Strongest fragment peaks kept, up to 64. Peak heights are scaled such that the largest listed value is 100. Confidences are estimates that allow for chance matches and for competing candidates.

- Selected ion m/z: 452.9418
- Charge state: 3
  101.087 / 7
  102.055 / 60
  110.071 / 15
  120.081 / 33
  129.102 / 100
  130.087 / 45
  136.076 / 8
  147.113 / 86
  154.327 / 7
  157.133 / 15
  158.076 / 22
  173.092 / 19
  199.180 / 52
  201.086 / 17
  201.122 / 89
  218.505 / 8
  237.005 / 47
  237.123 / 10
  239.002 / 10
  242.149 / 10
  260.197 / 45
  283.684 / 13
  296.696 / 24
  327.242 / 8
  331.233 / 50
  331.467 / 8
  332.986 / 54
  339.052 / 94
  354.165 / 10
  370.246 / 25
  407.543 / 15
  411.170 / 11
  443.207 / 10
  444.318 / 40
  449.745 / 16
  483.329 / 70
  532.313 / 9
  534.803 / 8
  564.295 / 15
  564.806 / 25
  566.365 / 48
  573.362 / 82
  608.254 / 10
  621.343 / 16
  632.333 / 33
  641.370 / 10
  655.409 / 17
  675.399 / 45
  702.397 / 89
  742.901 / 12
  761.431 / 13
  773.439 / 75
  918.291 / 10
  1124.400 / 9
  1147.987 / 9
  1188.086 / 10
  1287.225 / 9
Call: KLGALTAEEIALK
Certainty: 0.99
PTMs: none
Monoisotopic mass: 1355.8024 Da
Error: +0.8 ppm
Share of listed intensity explained: 52%
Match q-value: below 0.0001
From protein: KRR1 small subunit processome component homolog (KRR1, Q13601)
Protein positions: 357-369
Taxon: Homo sapiens
Measured neutral mass: 1355.804 Da
Marked peaks: 102.055 [imm E], 129.102 [y1-H2O+], 130.087 [y1-NH3+], 147.113 [y1+], 173.092 [internal-TA], 201.086 [internal-AE], 242.149 [internal-LGA], 260.197 [y2+], 283.684 [b6-H2O++], 331.233 [y3+], 370.246 [b4+], 444.318 [y4+], 483.329 [b5+], 566.365 [b6-H2O+], 573.362 [y5+], 655.409 [b7+], 702.397 [y6+], 773.439 [y7+]

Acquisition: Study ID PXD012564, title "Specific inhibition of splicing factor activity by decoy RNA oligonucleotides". The specimen is from Homo sapiens. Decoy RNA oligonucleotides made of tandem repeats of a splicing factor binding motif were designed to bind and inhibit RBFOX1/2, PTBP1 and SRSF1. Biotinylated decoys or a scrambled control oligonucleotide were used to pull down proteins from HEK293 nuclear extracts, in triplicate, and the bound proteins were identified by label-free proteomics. Conditions of this sample: strain: HEK293; material: nuclear extract; extract: biotinylated RNA oligonucleotide pull-down. The protease here was trypsin. Measured on Q Exactive. Fragment peaks have been charge-reduced to 1+ wherever their charge could be determined.